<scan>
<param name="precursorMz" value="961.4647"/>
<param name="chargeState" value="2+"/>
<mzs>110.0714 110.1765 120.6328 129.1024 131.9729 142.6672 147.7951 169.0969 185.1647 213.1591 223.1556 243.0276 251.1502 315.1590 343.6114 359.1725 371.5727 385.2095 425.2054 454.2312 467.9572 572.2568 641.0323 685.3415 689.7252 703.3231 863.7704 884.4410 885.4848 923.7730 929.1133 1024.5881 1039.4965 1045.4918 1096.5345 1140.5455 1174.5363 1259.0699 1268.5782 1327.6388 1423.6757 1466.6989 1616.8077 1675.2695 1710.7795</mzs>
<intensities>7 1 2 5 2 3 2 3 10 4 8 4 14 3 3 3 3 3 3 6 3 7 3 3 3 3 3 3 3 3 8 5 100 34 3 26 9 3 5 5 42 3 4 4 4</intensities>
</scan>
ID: VIGDNPWTPEQLEQC[Carbamidomethyl]K[Label:13C(6)15N(2)]
Estimated probability: 0.99
PTMs: carbamidomethylation on C15 and a heavy SILAC label on K16; Theoretical neutral mass: 1920.9131 Da; Explained intensity: 53%; Cleavages seen: 8 of 15; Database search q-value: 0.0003; Source protein: Proteasome adapter and scaffold protein ECM29 (ECPAS, Q5VYK3); Residues: 229-244; Protein's organism: Homo sapiens; Order not fixed by the main ion series: V1-I2, G3-D4, P6-W7, P9-Q11, E13-Q14, C15-K16
What each peak is:
- a2, 185.1647
- b2, 213.1591
- y2, 315.1590
- b4, 385.2095
- y3-H2O, 425.2054
- y4, 572.2568
- y5, 685.3415
- y8, 1039.4965
- y9, 1140.5455
- y11, 1423.6757

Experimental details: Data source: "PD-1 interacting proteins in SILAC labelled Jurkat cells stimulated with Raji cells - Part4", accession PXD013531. The material is from Homo sapiens. Digestion protease: trypsin. Instrument: Orbitrap Fusion Lumos. Multiply charged fragments may be listed at their singly charged m/z, since the data were charge-deconvoluted.